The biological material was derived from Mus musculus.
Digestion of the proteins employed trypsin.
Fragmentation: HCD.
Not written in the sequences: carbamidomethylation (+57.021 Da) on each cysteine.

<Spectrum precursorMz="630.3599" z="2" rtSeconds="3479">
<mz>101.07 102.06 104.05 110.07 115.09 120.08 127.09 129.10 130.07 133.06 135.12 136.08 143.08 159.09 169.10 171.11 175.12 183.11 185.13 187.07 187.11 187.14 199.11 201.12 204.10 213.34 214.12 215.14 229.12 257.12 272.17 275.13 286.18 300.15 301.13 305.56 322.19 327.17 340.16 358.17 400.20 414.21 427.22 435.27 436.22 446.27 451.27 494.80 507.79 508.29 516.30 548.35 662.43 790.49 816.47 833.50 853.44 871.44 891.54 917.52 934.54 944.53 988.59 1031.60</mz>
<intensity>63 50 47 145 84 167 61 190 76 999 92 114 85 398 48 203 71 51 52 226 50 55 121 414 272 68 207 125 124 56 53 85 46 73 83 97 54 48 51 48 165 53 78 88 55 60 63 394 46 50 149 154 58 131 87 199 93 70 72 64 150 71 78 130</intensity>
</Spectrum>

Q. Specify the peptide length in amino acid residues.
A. 11 residues long.

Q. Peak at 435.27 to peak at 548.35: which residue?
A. The distance between the peaks is 113.08, which fits the residue mass of leucine or isoleucine (L/I), 113.08.

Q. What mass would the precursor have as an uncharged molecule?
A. Evaluating 2 × (m/z − 1.00728) gives 1258.705 Da.

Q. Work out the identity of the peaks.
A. y1 = 175.12; y2 = 322.19; y3 = 435.27; y4 = 548.35; y7 = 833.50; y8 = 934.54; y9 = 1031.60; y9++ = 516.30; b2 = 229.12; b4 = 427.22; y7-NH3 = 816.47; y8-NH3 = 917.52; y9-NH3++ = 507.79; a2 = 201.12; PTGA internal = 327.17; Imm-F = 120.08; y9-NH3++ isotope = 508.29

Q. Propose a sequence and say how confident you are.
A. DLPTGAR[+0.9840]ILFR
P(correct): 0.90

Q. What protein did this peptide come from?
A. Myosin-binding protein C, fast-type (Mybpc2, Q5XKE0), residues 795 to 805 (not unique: other genes encoding it, 1).

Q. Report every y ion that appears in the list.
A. y1, y2, y3, y4, y7, y8 and y9.

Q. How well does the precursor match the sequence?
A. The computed m/z is 630.3590; the error is therefore +1.5 ppm.